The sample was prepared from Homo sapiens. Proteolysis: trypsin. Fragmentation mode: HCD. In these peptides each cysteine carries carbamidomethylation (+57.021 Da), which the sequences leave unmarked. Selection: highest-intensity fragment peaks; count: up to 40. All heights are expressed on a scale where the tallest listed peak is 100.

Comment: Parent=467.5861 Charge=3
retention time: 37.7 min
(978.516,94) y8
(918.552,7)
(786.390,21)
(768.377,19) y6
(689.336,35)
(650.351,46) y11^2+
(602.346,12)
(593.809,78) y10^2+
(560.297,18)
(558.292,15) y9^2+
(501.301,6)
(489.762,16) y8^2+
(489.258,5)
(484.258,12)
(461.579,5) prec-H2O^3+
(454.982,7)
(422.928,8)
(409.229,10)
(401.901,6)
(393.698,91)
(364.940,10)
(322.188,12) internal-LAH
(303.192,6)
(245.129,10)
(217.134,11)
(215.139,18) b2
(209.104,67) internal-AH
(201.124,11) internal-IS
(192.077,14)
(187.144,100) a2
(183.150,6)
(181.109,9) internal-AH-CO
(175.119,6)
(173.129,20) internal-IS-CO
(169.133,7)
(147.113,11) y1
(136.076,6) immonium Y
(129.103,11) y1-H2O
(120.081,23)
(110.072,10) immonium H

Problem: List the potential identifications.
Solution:
1) TLAHPISQ[Deamidated]EYLK (99%)

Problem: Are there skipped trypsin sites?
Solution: There are none.

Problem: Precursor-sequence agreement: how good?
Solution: The expected m/z is 467.5855, making the error +1.2 ppm.